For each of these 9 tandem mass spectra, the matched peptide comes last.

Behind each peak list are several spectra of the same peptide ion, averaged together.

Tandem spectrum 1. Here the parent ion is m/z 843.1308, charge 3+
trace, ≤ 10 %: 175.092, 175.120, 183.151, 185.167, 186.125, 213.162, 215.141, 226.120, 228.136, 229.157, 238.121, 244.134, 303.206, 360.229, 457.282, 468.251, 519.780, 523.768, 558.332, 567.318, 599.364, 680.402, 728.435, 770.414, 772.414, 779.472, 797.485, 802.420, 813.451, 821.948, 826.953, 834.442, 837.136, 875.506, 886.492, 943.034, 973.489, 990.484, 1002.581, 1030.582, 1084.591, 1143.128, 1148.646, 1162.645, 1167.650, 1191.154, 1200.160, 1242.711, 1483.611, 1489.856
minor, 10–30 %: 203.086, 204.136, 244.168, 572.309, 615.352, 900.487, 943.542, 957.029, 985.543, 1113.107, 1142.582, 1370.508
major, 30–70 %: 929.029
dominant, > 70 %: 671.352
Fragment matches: 204.14 = y2 +GK, 303.21 = y3 +V, 360.23 = y4 +G, 558.33 = y6 +PT, 615.35 = y7 +G, 728.44 = y8 +L, 875.51 = y9 +F, 1489.86 = y15, 929.03 = y18^2 +PNR, 671.35 = b7, 519.78 = b10^2 +PNR, 770.41 = b15^2, 826.95 = b16^2 +L, 900.49 = b17^2 +F, 957.03 = b18^2 +L, 985.54 = b19^2 +G, 1084.59 = b21^2 +PT, 1113.11 = b22^2 +G, 1162.65 = b23^2 +V, 1191.15 = b24^2 +G, 186.13 = y2-18, 837.14 = p-18^3
Proposed peptide: SRAGLADPNRPIGSFLFLGPTGVGK [99%]
Explained intensity: 58%
Protein's organism: Escherichia coli

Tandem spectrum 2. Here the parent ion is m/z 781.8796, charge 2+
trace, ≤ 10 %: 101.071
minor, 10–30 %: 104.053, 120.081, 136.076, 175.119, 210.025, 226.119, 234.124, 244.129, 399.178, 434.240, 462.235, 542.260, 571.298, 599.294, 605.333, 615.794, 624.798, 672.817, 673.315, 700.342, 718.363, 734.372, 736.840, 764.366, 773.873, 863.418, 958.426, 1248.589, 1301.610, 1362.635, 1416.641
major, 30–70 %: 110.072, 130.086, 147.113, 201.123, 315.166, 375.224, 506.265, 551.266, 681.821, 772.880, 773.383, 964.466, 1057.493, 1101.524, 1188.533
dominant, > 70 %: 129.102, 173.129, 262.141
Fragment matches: 147.11 = y1 +K, 262.14 = y2 +D, 375.22 = y3 +L, 506.27 = y4 +M, 605.33 = y5 +V, 734.37 = y6 +E, 863.42 = y7 +E, 964.47 = y8 +T, 1101.52 = y9 +H, 551.27 = y9^2, 1248.59 = y10 +F, 624.80 = y10^2, 1362.64 = y11 +N, 681.82 = y11^2, 201.12 = b2 +TV, 315.17 = b3 +N, 462.24 = b4 +F, 599.29 = b5 +H, 700.34 = b6 +T, 958.43 = b8 +EE, 1057.49 = b9 +V, 1188.53 = b10 +M, 1301.61 = b11 +L, 1416.64 = b12 +D, 129.10 = y1-18, 130.09 = y1-17, 244.13 = y2-18, 542.26 = y9-18^2, 615.79 = y10-18^2, 672.82 = y11-18^2, 673.32 = y11-17^2, 173.13 = a2, 434.24 = a4, 571.30 = a5, 772.88 = p-18^2, 399.18 = internal NFH, 104.05 = immonium M, 110.07 = immonium H, 120.08 = immonium F, 773.38 = p-18^2+i, 773.87 = p-18^2+2i
Proposed peptide: TVNFHTEEVMLDK [99%]
Explained intensity: 89%

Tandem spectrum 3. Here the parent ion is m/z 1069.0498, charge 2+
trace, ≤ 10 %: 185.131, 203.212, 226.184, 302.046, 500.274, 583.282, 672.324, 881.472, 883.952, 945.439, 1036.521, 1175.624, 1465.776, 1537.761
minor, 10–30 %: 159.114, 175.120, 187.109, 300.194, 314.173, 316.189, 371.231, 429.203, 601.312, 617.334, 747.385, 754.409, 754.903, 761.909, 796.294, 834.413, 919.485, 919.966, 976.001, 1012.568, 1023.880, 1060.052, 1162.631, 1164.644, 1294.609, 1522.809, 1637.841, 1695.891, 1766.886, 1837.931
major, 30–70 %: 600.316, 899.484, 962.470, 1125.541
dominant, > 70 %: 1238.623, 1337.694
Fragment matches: 175.12 = y1 +R, 600.32 = y5, 747.39 = y6 +F, 834.41 = y7 +S, 962.47 = y8 +Q, 1125.54 = y9 +Y, 1238.62 = y10 +L, 1337.69 = y11 +V, 1465.78 = y12 +K, 1522.81 = y13 +G, 761.91 = y13^2, 1637.84 = y14 +D, 1766.89 = y15 +E, 883.95 = y15^2, 1837.93 = y16 +A, 976.00 = y17^2 +I, 187.11 = b2 +SV, 300.19 = b3 +I, 371.23 = b4 +A, 500.27 = b5 +E, 672.32 = b7 +DG, 899.48 = b9 +KV, 1012.57 = b10 +L, 1175.62 = b11 +Y, 583.28 = y5-17, 945.44 = y8-17, 881.47 = b9-18, 159.11 = a2, 1060.05 = p-18^2, 185.13 = internal IA, 314.17 = internal IAE, 429.20 = internal IAED, 601.31 = y5+i
Proposed peptide: SVIAEDGKVLYQSFPQAER [99%]
Explained intensity: 78%
Protein's organism: Escherichia coli

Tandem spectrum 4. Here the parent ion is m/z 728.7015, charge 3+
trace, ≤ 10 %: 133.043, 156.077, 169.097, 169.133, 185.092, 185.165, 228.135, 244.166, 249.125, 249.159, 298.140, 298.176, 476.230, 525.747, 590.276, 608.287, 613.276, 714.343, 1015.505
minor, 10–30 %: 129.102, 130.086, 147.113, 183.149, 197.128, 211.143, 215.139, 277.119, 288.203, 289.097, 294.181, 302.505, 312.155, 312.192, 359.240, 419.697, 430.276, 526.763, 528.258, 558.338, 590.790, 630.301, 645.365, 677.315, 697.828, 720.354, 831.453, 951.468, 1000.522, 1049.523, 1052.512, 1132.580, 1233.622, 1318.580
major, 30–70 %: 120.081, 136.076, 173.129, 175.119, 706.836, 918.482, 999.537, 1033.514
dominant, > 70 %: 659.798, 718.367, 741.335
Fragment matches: 175.12 = y1 +R, 288.20 = y2 +L, 359.24 = y3 +A, 430.28 = y4 +A, 558.34 = y5 +Q, 718.37 = y6 +C(+57.02), 831.45 = y7 +L, 918.48 = y8 +S, 1033.51 = y9 +D, 1132.58 = y10 +V, 1233.62 = y11 +T, 613.28 = b6, 741.34 = b7 +Q, 419.70 = b8^2 +P, 951.47 = b9 +L, 1052.51 = b10 +T, 526.76 = b10^2, 1015.51 = y9-18, 298.14 = b6-18^2, 183.15 = internal PL-28, 197.13 = internal LT-18, 211.14 = internal PL, 215.14 = internal LT, 289.10 = internal C(+57.02)Q, 294.18 = internal PLT-18, 312.19 = internal PLT, 133.04 = immonium C(cam)
Proposed peptide: SSMLHGQPLTVDSLC(+57.02)QAALR [99%]
Explained intensity: 50%
Protein's organism: Escherichia coli

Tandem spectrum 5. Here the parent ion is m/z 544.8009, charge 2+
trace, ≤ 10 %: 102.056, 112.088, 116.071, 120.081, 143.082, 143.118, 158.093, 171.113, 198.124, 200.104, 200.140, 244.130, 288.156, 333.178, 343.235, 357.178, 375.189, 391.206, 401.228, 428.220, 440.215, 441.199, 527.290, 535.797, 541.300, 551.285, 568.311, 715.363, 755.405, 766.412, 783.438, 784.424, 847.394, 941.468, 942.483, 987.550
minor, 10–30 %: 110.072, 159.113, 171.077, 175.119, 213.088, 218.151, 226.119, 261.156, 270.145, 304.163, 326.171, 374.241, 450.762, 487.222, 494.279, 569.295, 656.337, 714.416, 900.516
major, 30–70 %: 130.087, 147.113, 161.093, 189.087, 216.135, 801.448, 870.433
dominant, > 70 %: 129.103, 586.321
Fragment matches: 147.11 = y1 +K, 261.16 = y2 +N, 374.24 = y3 +I, 586.32 = y5 +PD, 714.42 = y6 +K, 801.45 = y7 +S, 401.23 = y7^2, 900.52 = y8 +V, 450.76 = y8^2, 987.55 = y9 +S, 494.28 = y9^2, 189.09 = b2 +TS, 288.16 = b3 +V, 375.19 = b4 +S, 715.36 = b7 +KPD, 942.48 = b9 +IN, 129.10 = y1-18, 130.09 = y1-17, 244.13 = y2-17, 568.31 = y5-18, 569.30 = y5-17, 783.44 = y7-18, 784.42 = y7-17, 171.08 = b2-18, 270.15 = b3-18, 357.18 = b4-18, 161.09 = a2, 535.80 = p-18^2, 198.12 = internal SK-18, 213.09 = internal PD, 216.14 = internal SK, 326.17 = internal PDI, 428.22 = internal SKPD, 440.22 = internal PDIN
Proposed peptide: TSVSKPDINK [99%]
Explained intensity: 69%

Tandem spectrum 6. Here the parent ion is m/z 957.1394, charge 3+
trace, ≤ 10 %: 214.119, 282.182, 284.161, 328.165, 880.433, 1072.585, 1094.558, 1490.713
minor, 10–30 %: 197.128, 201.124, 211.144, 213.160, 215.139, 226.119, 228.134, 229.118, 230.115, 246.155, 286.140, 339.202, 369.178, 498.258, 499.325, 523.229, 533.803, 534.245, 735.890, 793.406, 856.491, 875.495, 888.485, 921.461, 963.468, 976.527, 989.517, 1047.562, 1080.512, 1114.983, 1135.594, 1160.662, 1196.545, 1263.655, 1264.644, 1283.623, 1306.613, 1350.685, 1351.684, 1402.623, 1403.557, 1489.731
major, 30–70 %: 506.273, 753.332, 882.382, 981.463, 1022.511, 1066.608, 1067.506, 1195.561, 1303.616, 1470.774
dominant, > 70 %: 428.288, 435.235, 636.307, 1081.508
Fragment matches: 435.24 = y3 +PYR, 793.41 = y6 +MNI, 921.46 = y7 +Q, 1022.51 = y8 +T, 1135.59 = y9 +L, 1263.66 = y10 +Q, 1350.69 = y11 +S, 215.14 = b2 +TL, 197.13 = b2-18, 1264.64 = y10+i, 1351.68 = y11+i
Proposed peptide: TLFSN(+0.98)LSDQDGGAIVSQLTQMNIPYR [90%]
Explained intensity: 21%
Protein's organism: Escherichia coli

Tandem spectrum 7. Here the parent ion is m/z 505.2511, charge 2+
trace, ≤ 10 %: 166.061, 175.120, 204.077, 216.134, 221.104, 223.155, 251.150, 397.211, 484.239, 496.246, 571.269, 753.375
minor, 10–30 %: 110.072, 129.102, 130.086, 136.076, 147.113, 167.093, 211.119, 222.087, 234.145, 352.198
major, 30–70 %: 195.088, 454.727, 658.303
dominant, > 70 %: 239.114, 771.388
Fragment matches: 147.11 = y1 +K, 234.15 = y2 +S, 397.21 = y3 +Y, 484.24 = y4 +S, 571.27 = y5 +S, 658.30 = y6 +S, 771.39 = y7 +I, 454.73 = y8^2 +H, 239.11 = b2 +TH, 352.20 = b3 +I, 129.10 = y1-18, 130.09 = y1-17, 216.13 = y2-18, 753.38 = y7-18, 221.10 = b2-18, 211.12 = a2, 496.25 = p-18^2, 223.16 = internal HI-28, 251.15 = internal HI, 110.07 = immonium H, 136.08 = immonium Y
Proposed peptide: THISSSYSK [99%]
Explained intensity: 84%

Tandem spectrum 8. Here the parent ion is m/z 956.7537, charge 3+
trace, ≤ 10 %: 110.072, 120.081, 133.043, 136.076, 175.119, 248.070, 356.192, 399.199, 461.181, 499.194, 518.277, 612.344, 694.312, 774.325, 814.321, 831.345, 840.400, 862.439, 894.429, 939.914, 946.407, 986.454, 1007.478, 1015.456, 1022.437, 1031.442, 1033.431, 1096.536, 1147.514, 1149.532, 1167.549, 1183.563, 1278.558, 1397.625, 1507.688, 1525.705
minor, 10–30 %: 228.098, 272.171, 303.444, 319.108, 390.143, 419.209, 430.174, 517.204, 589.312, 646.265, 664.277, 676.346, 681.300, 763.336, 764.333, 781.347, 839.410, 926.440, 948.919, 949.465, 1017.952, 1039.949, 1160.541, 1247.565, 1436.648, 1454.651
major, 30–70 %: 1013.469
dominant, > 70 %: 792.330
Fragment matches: 175.12 = y1 +R, 272.17 = y2 +P, 419.21 = y3 +M(+15.99), 518.28 = y4 +V, 589.31 = y5 +A, 676.35 = y6 +S, 839.41 = y7 +Y, 926.44 = y8 +S, 1013.47 = y9 +S, 1160.54 = y10 +F, 1247.57 = y11 +S, 430.17 = b3 +(+42.01)-SYH, 517.20 = b4 +S, 664.28 = b5 +F, 792.33 = b6 +Q, 946.41 = b8 +PG, 1033.43 = b9 +S, 612.34 = y6-64, 862.44 = y8-64, 949.47 = y9-64, 1096.54 = y10-64, 1183.56 = y11-64, 831.35 = y15-18^2, 499.19 = b4-18, 646.27 = b5-18, 774.33 = b6-18, 764.33 = a6, 110.07 = immonium H, 120.08 = immonium F, 133.04 = immonium C(cam), 136.08 = immonium Y, 840.40 = y7+i
Proposed peptide: (+42.01)-SYHSFQPGSRC(+57.02)GSQSFSSYSAVM(+15.99)PR [99%]
Explained intensity: 61%

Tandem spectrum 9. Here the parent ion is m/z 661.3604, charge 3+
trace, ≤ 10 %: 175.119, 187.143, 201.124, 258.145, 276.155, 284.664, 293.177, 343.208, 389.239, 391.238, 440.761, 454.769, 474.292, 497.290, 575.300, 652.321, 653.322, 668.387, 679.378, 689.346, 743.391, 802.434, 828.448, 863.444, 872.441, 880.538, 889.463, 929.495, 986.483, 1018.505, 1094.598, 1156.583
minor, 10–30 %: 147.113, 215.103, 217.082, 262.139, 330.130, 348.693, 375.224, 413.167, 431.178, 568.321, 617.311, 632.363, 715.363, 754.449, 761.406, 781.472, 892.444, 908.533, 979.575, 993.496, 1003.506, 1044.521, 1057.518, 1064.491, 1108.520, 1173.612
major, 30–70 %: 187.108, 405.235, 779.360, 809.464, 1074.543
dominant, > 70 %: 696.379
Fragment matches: 147.11 = y1 +K, 262.14 = y2 +D, 375.22 = y3 +L, 474.29 = y4 +V, 632.36 = y6 +GT, 761.41 = y7 +E, 889.46 = y8 +Q, 1003.51 = y9 +N, 1074.54 = y10 +A, 1173.61 = y11 +V, 343.21 = b3 +SRV, 568.32 = b6 +PGA, 284.66 = b6^2, 696.38 = b7 +Q, 348.69 = b7^2, 809.46 = b8 +I, 405.24 = b8^2, 908.53 = b9 +V, 454.77 = b9^2, 979.58 = b10 +A, 872.44 = y8-17, 986.48 = y9-17, 1057.52 = y10-17, 1156.58 = y11-17, 668.39 = a7, 781.47 = a8, 880.54 = a9, 201.12 = internal TV, 258.15 = internal GTV
Proposed peptide: SRVPGAQIVANQEGTVLDK [99%]
Explained intensity: 54%
Protein's organism: Escherichia coli

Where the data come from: The material is from Escherichia coli. The technique used to fragment the peptides was HCD.